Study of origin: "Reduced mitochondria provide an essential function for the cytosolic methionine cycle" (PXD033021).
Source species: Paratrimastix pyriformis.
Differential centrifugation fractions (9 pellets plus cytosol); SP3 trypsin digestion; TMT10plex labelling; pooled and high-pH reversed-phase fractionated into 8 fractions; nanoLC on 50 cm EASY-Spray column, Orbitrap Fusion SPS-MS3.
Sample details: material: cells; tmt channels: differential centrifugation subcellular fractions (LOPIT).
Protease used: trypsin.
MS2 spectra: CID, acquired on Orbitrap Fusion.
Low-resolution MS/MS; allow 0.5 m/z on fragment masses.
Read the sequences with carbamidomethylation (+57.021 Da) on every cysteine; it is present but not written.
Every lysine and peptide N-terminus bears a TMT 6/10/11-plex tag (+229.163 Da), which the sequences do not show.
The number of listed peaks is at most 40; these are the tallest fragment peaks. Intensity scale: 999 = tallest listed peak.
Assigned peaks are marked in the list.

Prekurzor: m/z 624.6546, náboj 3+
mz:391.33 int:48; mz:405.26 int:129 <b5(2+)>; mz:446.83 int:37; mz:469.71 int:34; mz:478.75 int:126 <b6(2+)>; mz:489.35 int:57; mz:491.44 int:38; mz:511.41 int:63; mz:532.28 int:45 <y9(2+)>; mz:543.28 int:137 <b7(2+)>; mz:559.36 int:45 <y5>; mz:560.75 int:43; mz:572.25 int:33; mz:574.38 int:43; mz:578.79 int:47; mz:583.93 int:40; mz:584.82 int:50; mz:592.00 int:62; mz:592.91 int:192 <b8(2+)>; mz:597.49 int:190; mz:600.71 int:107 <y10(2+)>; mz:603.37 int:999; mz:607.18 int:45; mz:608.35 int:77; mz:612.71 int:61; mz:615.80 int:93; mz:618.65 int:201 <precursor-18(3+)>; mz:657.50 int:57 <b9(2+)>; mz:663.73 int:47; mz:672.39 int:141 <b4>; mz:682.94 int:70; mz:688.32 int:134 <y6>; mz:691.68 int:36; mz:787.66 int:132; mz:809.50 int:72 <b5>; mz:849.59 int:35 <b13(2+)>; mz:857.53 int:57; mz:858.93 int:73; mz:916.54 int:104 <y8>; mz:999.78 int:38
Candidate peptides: {"TILDHM(ox)EVENQAAR": 0.99}
Mods: oxidation on M6; Chemical formula: C75[13C]4H131N22[15N]O27S; Share of listed intensity explained: 38%; Protein match: T-complex protein 1 subunit epsilon (PAPYR_797, A0ABQ8UUH6); Measured neutral mass: 1870.942 Da; Stretches of unproven order: T1-D4, N10-A13